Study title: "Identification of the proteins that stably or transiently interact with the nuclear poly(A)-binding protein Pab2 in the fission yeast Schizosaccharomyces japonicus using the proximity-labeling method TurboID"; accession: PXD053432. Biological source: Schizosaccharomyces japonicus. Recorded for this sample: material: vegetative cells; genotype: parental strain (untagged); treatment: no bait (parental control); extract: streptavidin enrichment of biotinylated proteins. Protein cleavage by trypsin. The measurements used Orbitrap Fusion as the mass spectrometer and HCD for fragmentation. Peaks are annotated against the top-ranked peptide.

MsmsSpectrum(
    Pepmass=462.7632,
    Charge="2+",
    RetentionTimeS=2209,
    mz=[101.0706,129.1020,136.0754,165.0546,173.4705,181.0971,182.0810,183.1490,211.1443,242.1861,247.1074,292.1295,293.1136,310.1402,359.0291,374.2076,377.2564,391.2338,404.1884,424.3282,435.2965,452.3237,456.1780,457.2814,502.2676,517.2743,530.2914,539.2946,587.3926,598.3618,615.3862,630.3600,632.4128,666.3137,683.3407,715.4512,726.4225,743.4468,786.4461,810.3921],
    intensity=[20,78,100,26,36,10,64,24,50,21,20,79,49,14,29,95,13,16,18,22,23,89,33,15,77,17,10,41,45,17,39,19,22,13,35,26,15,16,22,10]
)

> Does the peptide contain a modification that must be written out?
No, none.

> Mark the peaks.
101.0706 imm Q, 136.0754 imm Y, 182.0810 y1, 242.1861 b2, 292.1295 y2-H2O, 293.1136 y2-NH3, 310.1402 y2, 374.2076 int PLY, 424.3282 a4, 435.2965 b4-NH3, 452.3237 b4, 456.1780 y3-NH3, 502.2676 int PLYQ, 587.3926 a5, 598.3618 b5-NH3, 615.3862 b5, 666.3137 y5-NH3, 683.3407 y5, 715.4512 a6, 726.4225 b6-NH3, 743.4468 b6

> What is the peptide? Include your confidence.
KIPLYQY
Chance of being right: 0.95

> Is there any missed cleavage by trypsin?
missed=1; after K1.

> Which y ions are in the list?
y1, y2 and y5.

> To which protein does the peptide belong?
phosphopyruvate hydratase (SJAG_02369, B6K2A1), residues 127 to 133 (shared; other genes: 2).

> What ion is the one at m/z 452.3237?
m/z 452.3237 is due to b4, that is, the first 4 residues (KIPL), charge 1+.